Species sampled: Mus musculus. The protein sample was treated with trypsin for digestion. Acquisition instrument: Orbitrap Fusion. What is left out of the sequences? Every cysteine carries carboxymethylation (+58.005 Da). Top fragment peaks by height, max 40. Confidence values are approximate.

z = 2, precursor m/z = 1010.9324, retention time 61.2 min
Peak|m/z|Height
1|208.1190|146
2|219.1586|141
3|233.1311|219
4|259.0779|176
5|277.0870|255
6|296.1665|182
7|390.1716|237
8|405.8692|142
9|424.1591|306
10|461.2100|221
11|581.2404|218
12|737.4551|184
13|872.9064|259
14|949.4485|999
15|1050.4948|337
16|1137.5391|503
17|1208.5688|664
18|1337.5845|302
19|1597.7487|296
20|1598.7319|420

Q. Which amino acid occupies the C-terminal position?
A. Arginine, R.

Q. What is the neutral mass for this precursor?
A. The expression (m/z − 1.00728) × 2 evaluates to 2019.850 Da.

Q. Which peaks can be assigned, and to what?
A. 581.2404 (y5) | 949.4485 (y9) | 1050.4948 (y10 +T) | 1137.5391 (y11 +S) | 1208.5688 (y12 +A) | 1597.7487 (y15 +PYE) | 872.9064 (y16++ +F) | 277.0870 (b2 +EM[Oxidation]) | 424.1591 (b3 +F) | 1598.7319 (b15) | 259.0779 (b2-H2O) | 390.1716 (internal PYE) | 461.2100 (internal PYEA)

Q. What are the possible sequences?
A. EM[Oxidation]FPYEASTPTGISASCR [0.99]

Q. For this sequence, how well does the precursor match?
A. The calculated m/z is 1010.9350, so the error is -2.5 ppm.

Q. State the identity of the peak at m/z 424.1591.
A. The ion b3 accounts for m/z 424.1591: the first 3 residues (EMF), charge 1+.

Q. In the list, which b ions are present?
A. b2, b3 and b15.